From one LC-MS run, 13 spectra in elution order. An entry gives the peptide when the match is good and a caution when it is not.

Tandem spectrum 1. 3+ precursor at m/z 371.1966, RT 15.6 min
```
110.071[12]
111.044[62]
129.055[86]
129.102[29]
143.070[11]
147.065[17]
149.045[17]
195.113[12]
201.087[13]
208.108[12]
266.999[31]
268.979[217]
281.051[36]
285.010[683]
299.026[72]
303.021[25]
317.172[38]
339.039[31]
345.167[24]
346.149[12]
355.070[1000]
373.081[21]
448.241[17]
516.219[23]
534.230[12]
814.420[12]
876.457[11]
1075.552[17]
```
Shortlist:
#1 QPHSTIKTEA, 60%
#2 something unlisted, 40%
Fragment assignments: [(110.071, "imm H"), (201.087, "y2-18"), (208.108, "b2-18"), (345.167, "b3-18"), (346.149, "b3-17"), (448.241, "y4"), (534.230, "b5-17"), (876.457, "b8-17")]

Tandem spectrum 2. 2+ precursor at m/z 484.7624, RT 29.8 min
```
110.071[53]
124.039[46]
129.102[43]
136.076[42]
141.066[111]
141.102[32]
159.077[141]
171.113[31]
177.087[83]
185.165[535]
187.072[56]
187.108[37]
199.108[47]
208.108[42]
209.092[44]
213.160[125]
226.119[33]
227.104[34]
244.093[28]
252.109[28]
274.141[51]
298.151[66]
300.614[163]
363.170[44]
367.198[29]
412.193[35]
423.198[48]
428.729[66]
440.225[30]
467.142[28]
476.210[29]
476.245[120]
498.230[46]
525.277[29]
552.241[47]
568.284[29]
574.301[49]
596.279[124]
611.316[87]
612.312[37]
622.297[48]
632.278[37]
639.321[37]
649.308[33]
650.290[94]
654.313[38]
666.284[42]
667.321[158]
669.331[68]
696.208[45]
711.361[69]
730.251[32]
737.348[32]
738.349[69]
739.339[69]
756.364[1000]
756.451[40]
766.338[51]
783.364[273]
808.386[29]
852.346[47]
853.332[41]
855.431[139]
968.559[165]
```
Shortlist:
#1 IVSGSLNHAA, 99%
Fragment assignments: [(110.071, "imm H"), (185.165, "a2"), (187.108, "internal VS"), (213.160, "b2"), (252.109, "internal NH"), (298.151, "y3"), (412.193, "y4"), (476.245, "precursor-17^2"), (525.277, "y5"), (612.312, "y6"), (669.331, "y7"), (738.349, "y8-18"), (739.339, "y8-17"), (756.364, "y8"), (855.431, "y9")]
Likely co-fragmented peptide: GEGDIHENV, 2+, precursor 485.22. Ions: b2 187.072, b3 244.093, y4 498.230, y5 611.316, y7 783.364, b8 852.346

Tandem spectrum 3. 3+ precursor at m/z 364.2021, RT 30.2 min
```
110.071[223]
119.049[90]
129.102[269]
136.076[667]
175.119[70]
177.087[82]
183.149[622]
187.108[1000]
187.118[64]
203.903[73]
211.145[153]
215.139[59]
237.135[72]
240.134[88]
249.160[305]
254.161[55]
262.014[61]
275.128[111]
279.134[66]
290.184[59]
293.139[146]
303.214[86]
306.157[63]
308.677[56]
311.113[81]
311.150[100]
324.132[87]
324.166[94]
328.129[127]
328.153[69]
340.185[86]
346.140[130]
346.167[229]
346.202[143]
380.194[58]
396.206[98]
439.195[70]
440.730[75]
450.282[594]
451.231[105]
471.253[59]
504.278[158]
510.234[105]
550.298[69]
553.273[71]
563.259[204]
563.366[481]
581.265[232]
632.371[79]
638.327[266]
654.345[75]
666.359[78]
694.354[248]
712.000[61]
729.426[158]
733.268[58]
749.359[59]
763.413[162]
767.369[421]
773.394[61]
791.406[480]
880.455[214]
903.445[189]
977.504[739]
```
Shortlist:
#1 IPLEKADHPA, 99%
Fragment assignments: [(110.071, "imm H"), (183.149, "a2"), (187.108, "y2"), (211.145, "b2"), (306.157, "y3-18"), (311.150, "y6-17^2"), (324.132, "internal ADH"), (324.166, "y3"), (340.185, "internal PLE"), (439.195, "y4"), (440.730, "y8^2"), (510.234, "y5"), (638.327, "y6"), (654.345, "internal PLEKAD"), (749.359, "y7-18"), (767.369, "y7"), (880.455, "y8"), (977.504, "y9")]

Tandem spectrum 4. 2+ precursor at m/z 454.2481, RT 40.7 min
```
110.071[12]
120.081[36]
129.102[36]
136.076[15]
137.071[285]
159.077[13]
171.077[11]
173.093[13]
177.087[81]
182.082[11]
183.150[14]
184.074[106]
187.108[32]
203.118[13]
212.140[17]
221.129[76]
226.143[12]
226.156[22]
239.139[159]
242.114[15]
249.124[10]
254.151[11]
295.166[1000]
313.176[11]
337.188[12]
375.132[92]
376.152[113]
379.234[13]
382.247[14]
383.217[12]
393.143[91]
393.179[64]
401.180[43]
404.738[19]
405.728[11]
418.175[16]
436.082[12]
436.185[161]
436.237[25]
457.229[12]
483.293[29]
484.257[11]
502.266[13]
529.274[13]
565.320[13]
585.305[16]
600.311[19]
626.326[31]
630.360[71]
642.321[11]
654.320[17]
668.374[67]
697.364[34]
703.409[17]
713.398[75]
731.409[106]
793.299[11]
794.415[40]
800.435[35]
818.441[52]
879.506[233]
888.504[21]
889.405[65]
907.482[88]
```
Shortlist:
#1 KPGVTFTSA, 90%
Fragment assignments: [(120.081, "imm F"), (159.077, "y2-18"), (177.087, "y2"), (226.156, "b2"), (382.247, "b4"), (483.293, "b5"), (630.360, "b6"), (703.409, "a7"), (713.398, "b7-18"), (731.409, "b7"), (800.435, "b8-18"), (818.441, "b8")]

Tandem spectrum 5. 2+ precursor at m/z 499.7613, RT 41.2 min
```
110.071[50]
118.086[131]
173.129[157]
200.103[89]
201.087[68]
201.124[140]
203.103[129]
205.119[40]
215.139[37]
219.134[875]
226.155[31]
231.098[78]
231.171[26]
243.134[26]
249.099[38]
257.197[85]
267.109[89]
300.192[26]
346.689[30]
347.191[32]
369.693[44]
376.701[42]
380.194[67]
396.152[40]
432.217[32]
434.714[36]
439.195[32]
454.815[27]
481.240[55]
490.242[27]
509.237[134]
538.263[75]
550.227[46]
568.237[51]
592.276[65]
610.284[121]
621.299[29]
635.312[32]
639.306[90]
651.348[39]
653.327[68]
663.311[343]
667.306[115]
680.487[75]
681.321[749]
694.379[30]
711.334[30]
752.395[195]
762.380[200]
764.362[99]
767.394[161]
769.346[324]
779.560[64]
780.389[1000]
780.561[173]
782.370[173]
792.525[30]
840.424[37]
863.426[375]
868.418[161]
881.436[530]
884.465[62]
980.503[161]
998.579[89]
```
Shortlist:
#1 LEHETAVTV, 99%
Fragment assignments: [(110.071, "imm H"), (118.086, "y1"), (201.124, "y2-18"), (203.103, "internal ET-28"), (215.139, "a2"), (219.134, "y2"), (231.098, "internal ET"), (243.134, "b2"), (249.099, "internal EH-18"), (267.109, "internal EH"), (300.192, "y3-18"), (369.693, "y7-18^2"), (380.194, "b3"), (396.152, "internal EHE"), (432.217, "b8-18^2"), (439.195, "internal HETA"), (481.240, "a4"), (509.237, "b4"), (592.276, "b5-18"), (610.284, "b5"), (653.327, "a6"), (663.311, "b6-18"), (681.321, "b6"), (752.395, "a7"), (762.380, "b7-18"), (780.389, "b7"), (863.426, "b8-18"), (881.436, "b8")]

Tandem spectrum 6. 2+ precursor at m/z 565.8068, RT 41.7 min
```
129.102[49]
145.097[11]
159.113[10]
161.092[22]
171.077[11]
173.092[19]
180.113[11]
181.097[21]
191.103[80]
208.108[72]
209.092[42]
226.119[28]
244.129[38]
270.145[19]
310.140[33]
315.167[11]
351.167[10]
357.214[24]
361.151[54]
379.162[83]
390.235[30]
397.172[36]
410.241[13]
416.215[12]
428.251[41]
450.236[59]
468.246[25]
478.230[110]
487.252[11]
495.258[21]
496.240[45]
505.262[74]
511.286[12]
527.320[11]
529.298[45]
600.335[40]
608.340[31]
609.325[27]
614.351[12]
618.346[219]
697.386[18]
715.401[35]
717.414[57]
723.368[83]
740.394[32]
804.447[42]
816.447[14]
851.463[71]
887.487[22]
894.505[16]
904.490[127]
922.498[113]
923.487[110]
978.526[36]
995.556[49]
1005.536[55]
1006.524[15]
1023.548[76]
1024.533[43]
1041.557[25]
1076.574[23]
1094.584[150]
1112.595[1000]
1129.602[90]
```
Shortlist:
#1 QPTSVLDKATA, 99%
Fragment assignments: [(173.092, "y2-18"), (191.103, "y2"), (208.108, "b2-18"), (209.092, "b2-17"), (226.119, "b2"), (244.129, "y3-18"), (310.140, "b3-17"), (315.167, "internal DKA"), (357.214, "internal LDK"), (390.235, "y4"), (397.172, "b4-17"), (416.215, "internal DKAT"), (428.251, "internal LDKA"), (487.252, "y5-18"), (495.258, "b5-18"), (496.240, "b5-17"), (505.262, "y5"), (600.335, "y6-18"), (608.340, "b6-18"), (609.325, "b6-17"), (618.346, "y6"), (717.414, "y7"), (723.368, "b7-18"), (804.447, "y8"), (851.463, "b8-18"), (887.487, "y9-18"), (922.498, "b9-18"), (923.487, "b9-17"), (1023.548, "b10-18"), (1024.533, "b10-17"), (1041.557, "b10")]

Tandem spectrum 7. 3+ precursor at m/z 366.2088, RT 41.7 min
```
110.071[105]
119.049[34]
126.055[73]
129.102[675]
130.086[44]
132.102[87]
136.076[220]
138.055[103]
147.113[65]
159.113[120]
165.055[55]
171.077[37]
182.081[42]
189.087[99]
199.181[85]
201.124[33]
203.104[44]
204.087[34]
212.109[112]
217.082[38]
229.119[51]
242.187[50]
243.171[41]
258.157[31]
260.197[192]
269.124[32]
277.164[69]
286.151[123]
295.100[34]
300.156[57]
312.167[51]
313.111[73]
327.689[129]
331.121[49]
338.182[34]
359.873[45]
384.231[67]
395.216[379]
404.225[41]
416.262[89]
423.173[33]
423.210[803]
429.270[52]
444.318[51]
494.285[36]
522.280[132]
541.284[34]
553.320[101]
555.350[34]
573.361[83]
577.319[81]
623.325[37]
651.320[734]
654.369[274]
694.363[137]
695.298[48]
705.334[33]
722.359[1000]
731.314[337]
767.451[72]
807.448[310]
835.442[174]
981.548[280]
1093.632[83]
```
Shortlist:
#1 SELITHQRI, 90%
Fragment assignments: [(110.071, "imm H"), (132.102, "y1"), (189.087, "a2"), (217.082, "b2"), (277.164, "y4^2"), (327.689, "y5^2"), (384.231, "y6^2"), (416.262, "y3"), (553.320, "y4"), (654.369, "y5"), (767.451, "y6")]
Likely co-fragmented peptide: REHVEAIKI, 3+, precursor 365.55. Ions: y2 260.197, b2 286.151, b3 423.210, y4 444.318, b4 522.280, y5 573.361, b5 651.320, b6 722.359, b7 835.442

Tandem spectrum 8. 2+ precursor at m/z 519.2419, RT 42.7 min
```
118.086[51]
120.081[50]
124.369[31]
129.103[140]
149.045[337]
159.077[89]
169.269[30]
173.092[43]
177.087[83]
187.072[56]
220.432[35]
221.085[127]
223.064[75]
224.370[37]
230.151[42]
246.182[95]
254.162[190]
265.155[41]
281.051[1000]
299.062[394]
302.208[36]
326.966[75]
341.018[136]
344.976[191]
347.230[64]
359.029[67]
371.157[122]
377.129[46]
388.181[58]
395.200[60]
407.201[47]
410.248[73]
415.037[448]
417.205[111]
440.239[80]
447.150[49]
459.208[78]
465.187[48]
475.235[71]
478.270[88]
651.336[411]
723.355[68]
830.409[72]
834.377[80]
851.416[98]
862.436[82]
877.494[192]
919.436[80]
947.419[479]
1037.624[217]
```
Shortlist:
#1 GEQNMMTKV, 90%
Fragment assignments: [(118.086, "y1"), (159.077, "a2"), (187.072, "b2"), (246.182, "y2"), (347.230, "y3"), (417.205, "y7-18^2"), (478.270, "y4"), (723.355, "y6"), (851.416, "y7")]
Likely co-fragmented peptide: RPWPNPNSA, 2+, precursor 519.76. Ions: y2 177.087, b2 254.162, y4 388.181, b3 440.239, b5 651.336, b7 862.436

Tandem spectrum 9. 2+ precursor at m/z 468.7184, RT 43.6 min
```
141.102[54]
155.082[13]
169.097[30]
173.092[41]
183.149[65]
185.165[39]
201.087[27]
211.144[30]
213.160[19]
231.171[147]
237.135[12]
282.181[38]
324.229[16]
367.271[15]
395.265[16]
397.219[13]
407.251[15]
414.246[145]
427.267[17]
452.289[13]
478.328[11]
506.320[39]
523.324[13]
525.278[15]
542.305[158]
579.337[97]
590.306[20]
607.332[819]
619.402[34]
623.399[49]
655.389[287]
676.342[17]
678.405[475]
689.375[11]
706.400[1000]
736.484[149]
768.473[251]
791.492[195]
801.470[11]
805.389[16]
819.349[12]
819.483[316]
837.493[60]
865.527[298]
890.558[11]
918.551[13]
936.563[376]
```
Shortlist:
#1 MEARAMEV, 90%
Fragment assignments: [(676.342, "y6"), (805.389, "y7"), (819.349, "b7")]

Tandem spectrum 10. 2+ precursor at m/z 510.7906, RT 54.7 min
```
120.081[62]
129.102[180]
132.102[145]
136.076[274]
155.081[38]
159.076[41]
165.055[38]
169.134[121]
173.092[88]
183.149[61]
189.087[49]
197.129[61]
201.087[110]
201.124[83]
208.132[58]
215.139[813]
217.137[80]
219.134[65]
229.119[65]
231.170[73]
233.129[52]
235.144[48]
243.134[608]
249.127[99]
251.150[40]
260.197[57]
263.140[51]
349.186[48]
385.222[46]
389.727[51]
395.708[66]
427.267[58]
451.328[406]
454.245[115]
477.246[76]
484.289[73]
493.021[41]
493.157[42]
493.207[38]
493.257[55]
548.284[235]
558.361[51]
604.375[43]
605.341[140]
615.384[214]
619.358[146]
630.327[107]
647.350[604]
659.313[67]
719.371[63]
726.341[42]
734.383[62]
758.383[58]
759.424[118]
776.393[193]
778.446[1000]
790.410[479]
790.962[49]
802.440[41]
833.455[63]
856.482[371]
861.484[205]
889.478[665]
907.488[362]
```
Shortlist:
#1 IEYGKQAVL, 99%
Fragment assignments: [(132.102, "y1"), (136.076, "imm Y"), (215.139, "a2"), (231.170, "y2"), (243.134, "b2"), (349.186, "internal YGK"), (385.222, "internal GKQA"), (389.727, "y7^2"), (395.708, "b7^2"), (427.267, "internal KQAV"), (454.245, "y8^2"), (477.246, "internal YGKQ"), (558.361, "y5"), (615.384, "y6"), (719.371, "b6"), (778.446, "y7"), (790.410, "b7"), (861.484, "a8"), (889.478, "b8"), (907.488, "y8")]

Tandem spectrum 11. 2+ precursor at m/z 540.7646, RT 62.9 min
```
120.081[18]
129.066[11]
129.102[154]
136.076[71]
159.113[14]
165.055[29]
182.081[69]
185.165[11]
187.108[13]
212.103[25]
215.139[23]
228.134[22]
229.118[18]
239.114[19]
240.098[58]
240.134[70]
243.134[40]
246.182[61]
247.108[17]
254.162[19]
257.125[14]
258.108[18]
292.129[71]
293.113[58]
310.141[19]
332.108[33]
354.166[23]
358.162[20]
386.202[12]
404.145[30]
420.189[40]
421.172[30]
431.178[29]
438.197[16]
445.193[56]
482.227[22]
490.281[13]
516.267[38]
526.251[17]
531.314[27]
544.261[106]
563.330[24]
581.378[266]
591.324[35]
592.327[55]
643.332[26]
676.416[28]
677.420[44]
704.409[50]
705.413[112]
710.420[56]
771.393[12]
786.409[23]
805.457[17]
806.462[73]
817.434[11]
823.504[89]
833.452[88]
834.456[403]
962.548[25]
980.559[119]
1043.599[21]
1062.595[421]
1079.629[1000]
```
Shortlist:
#1 VSDELVQQY, 90%
Fragment assignments: [(136.076, "imm Y"), (159.113, "a2"), (182.081, "y1"), (187.108, "b2"), (292.129, "y2-18"), (293.113, "y2-17"), (310.141, "y2"), (420.189, "y3-18"), (421.172, "y3-17"), (431.178, "b4"), (438.197, "y3"), (516.267, "a5"), (526.251, "b5-18"), (544.261, "b5"), (643.332, "b6"), (771.393, "b7")]

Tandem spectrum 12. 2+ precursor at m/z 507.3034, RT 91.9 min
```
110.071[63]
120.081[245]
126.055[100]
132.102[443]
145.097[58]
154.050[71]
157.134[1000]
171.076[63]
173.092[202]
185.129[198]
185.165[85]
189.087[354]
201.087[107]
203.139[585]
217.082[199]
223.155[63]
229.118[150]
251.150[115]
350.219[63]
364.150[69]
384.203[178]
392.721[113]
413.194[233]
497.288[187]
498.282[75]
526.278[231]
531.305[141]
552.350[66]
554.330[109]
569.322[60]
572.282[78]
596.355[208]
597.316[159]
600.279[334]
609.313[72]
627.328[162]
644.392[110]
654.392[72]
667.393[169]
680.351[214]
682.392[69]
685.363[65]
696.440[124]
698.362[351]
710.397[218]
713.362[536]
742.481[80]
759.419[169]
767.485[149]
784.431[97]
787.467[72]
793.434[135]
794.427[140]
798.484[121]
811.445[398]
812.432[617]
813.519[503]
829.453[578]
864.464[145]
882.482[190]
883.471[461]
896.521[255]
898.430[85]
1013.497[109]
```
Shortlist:
#1 AEALRLLEV, 90%
Fragment assignments: [(173.092, "a2"), (201.087, "b2"), (229.118, "y2-18"), (654.392, "b6"), (742.481, "y6"), (767.485, "b7"), (813.519, "y7"), (896.521, "b8")]
Likely co-fragmented peptide: ALFQHITAL, 2+, precursor 507.29. Ions: y1 132.102, b2 185.129, y2 203.139, y5 554.330, b5 597.316, y6 682.392, b6 710.397, b7 811.445, y7 829.453, b8 882.482

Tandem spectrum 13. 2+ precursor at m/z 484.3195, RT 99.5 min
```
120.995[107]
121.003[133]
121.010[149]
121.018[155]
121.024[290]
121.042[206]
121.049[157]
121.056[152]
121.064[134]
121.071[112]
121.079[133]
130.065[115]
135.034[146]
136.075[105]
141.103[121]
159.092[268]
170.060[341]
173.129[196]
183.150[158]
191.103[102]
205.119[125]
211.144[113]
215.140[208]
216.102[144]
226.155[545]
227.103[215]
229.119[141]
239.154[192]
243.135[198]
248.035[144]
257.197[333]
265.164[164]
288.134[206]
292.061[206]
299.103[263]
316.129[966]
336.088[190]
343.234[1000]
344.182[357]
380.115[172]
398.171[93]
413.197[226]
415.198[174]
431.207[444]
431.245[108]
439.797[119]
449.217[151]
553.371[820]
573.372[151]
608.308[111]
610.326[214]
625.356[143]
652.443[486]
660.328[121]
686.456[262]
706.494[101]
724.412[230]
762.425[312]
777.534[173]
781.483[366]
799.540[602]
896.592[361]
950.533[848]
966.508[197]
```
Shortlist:
#1 APLLRLLTA, 90%
Fragment assignments: [(141.103, "a2"), (191.103, "y2"), (439.797, "b8^2"), (573.372, "y5"), (686.456, "y6"), (777.534, "b7"), (799.540, "y7"), (896.592, "y8")]
Likely co-fragmented peptide: WEVPLPKV, 2+, precursor 484.29. Ions: b2 316.129, y3 343.234, b3 415.198, y5 553.371, y6 652.443, y7 781.483

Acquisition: Source species: Homo sapiens. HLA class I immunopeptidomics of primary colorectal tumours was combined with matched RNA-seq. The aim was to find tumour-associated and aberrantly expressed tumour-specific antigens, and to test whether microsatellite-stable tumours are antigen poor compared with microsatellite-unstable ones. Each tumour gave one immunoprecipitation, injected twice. The experiment did not involve protease digestion of the sample. Spectra from Orbitrap Ascend.